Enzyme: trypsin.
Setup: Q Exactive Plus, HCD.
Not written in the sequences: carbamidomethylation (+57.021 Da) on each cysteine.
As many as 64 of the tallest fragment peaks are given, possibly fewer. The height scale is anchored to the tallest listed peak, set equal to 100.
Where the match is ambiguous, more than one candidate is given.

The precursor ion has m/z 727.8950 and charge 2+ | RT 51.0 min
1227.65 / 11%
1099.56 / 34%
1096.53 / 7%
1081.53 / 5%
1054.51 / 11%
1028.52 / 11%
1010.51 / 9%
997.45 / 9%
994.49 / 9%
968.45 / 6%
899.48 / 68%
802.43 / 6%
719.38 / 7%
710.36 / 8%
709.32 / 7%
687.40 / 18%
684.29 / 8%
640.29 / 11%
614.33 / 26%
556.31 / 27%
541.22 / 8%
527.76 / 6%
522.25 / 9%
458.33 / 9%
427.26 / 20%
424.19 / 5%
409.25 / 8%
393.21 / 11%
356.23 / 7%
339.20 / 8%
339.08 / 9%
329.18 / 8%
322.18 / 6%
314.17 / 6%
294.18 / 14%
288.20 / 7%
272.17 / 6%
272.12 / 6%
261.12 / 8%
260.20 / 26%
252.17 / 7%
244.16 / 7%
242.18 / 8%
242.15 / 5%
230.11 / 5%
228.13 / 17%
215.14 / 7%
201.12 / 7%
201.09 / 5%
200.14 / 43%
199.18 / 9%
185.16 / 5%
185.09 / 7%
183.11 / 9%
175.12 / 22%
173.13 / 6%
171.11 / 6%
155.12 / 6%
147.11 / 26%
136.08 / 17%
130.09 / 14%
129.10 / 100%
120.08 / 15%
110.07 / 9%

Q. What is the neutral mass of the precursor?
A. A neutral mass of 1453.775 Da follows from (m/z − 1.00728) × 2.

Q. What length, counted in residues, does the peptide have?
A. 14 residues long.

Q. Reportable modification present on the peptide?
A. No, none to report.

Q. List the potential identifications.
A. NLKAEPDGGDVVLK - high, 99%

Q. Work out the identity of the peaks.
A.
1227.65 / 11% [y12]
1099.56 / 34% [y11]
1096.53 / 7% [b11]
1081.53 / 5% [?]
1054.51 / 11% [?]
1028.52 / 11% [y10]
1010.51 / 9% [y10-H2O]
997.45 / 9% [b10]
994.49 / 9% [?]
968.45 / 6% [?]
899.48 / 68% [y9]
802.43 / 6% [y8]
719.38 / 7% [prec-NH3²⁺]
710.36 / 8% [?]
709.32 / 7% [?]
687.40 / 18% [y7]
684.29 / 8% [?]
640.29 / 11% [?]
614.33 / 26% [y12²⁺]
556.31 / 27% [b5]
541.22 / 8% [?]
527.76 / 6% [?]
522.25 / 9% [?]
458.33 / 9% [y4]
427.26 / 20% [b4]
424.19 / 5% [?]
409.25 / 8% [b4-H2O]
393.21 / 11% [?]
356.23 / 7% [b3]
339.20 / 8% [b3-NH3]
339.08 / 9% [?]
329.18 / 8% [int(KAE)]
322.18 / 6% [?]
314.17 / 6% [int(DVV)]
294.18 / 14% [?]
288.20 / 7% [?]
272.17 / 6% [?]
272.12 / 6% [int(GDV)]
261.12 / 8% [?]
260.20 / 26% [y2]
252.17 / 7% [?]
244.16 / 7% [?]
242.18 / 8% [y2-H2O]
242.15 / 5% [?]
230.11 / 5% [?]
228.13 / 17% [b2]
215.14 / 7% [?]
201.12 / 7% [?]
201.09 / 5% [int(AE)]
200.14 / 43% [a2]
199.18 / 9% [?]
185.16 / 5% [?]
185.09 / 7% [?]
183.11 / 9% [?]
175.12 / 22% [?]
173.13 / 6% [?]
171.11 / 6% [?]
155.12 / 6% [?]
147.11 / 26% [y1]
136.08 / 17% [?]
130.09 / 14% [y1-NH3]
129.10 / 100% [y1-H2O]
120.08 / 15% [?]
110.07 / 9% [?]

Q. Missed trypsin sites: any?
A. Cleavage did not occur after K3; the total is 1.